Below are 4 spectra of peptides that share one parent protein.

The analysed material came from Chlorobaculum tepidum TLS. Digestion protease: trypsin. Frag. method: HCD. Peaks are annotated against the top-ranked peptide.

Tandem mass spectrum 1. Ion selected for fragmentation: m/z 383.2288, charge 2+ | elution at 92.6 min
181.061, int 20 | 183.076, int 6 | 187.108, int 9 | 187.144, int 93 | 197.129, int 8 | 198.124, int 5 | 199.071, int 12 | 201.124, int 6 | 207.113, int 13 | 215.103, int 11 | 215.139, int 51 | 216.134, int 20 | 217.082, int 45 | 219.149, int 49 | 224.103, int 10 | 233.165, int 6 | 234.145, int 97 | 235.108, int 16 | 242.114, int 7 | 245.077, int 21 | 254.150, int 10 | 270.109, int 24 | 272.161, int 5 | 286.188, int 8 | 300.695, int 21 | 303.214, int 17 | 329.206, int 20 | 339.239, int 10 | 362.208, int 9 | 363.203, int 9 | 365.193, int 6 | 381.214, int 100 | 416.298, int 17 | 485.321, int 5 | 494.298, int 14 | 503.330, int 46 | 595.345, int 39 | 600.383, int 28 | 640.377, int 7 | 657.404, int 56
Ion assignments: y2 +SK at 234.145 | y3 +F at 381.214 | y4 +I at 494.298 | y5 +T at 595.345 | b3 +GIT at 272.161 | y2-H2O at 216.134 | y3-H2O at 363.203 | b3-H2O at 254.150 | int(TIF) at 362.208
Best candidate: GITIFSK [confident, 98%]

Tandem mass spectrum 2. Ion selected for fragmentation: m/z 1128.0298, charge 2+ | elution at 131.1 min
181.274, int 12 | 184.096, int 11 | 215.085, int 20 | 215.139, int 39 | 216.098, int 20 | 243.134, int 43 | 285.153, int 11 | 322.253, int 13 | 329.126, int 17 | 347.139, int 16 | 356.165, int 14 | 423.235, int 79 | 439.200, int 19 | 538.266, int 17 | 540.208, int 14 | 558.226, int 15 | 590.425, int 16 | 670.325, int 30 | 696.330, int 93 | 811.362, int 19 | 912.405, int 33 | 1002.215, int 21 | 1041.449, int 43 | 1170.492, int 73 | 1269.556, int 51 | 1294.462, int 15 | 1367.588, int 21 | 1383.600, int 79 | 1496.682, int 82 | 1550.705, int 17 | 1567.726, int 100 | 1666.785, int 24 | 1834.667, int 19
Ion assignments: y3 +TFR at 423.235 | y4 +D at 538.266 | y6 +SA at 696.330 | y7 +D at 811.362 | y8 +T at 912.405 | y9 +E at 1041.449 | y10 +E at 1170.492 | y11 +V at 1269.556 | y12 +N at 1383.600 | y13 +L at 1496.682 | y14 +A at 1567.726 | y15 +V at 1666.785 | b2 +EI at 243.134 | y14-NH3 at 1550.705 | b3-H2O at 356.165 | b6-H2O at 670.325 | a2 at 215.139 | int(TN) at 216.098 | int(NVA) at 285.153 | int(MTN-H2O) at 329.126 | int(MTN) at 347.139
Best candidate: EIMTNVALNVEETDSADTFR [confident, 99%]

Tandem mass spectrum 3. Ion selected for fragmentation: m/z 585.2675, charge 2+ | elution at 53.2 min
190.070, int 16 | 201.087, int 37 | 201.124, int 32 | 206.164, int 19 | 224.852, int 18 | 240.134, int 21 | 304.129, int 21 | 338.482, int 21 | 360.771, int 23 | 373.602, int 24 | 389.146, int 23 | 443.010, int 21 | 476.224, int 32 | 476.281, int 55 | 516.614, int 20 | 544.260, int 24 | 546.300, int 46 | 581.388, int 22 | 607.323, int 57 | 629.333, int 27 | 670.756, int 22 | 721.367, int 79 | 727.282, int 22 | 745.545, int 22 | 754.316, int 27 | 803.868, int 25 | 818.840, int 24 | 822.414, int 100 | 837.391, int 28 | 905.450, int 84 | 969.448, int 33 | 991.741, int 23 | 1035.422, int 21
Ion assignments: y4 at 476.281 | y5 +M at 607.323 | y6 +N at 721.367 | y7 +T at 822.414 | y8 +M(ox) at 969.448 | b2 +AE at 201.087 | y8-CH4SO at 905.450 | y8-H2O²⁺ at 476.224
Best candidate: AEM(ox)TNMSTLR [confident, 99%]

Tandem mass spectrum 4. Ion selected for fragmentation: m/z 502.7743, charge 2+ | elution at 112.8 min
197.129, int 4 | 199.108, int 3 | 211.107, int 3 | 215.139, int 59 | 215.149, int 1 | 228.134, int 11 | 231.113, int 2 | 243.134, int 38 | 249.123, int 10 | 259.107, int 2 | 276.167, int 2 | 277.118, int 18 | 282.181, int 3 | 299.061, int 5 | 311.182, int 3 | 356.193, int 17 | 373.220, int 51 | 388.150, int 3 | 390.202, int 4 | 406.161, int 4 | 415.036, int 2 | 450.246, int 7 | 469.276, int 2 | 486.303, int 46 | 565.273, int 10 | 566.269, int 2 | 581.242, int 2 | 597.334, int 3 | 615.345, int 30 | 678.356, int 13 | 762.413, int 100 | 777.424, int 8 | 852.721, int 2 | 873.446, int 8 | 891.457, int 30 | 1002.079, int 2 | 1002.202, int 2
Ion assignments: y2 +TR at 276.167 | y3 +P at 373.220 | y4 +I at 486.303 | y5 +E at 615.345 | y6 +F at 762.413 | y7 +E at 891.457 | b2 +LE at 243.134 | b3 +F at 390.202 | y3-NH3 at 356.193 | y4-NH3 at 469.276 | y5-H2O at 597.334 | y7-H2O at 873.446 | a2 at 215.139 | int(PT) at 199.108 | int(EF-CO) at 249.123 | int(EF-H2O) at 259.107 | int(EF) at 277.118 | int(EFE-H2O) at 388.150 | int(EFE) at 406.161
Best candidate: LEFEIPTR [confident, 99%]
Apparently also in the isolation window: LNVLDFQR (2+, m/z 502.78): b2 at 228.134 | y3 at 450.246 | y4 at 565.273 | y5 at 678.356 | y6 at 777.424

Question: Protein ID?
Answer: Large ribosomal subunit assembly factor BipA (typA, Q8KCJ5).

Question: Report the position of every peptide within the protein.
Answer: GITIFSK (55-61), EIMTNVALNVEETDSADTFR (340-359), AEMTNMSTLR (426-435), LEFEIPTR (441-448).

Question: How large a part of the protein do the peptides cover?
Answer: Residues covered: 45; residues in the protein: 609; coverage: 7%.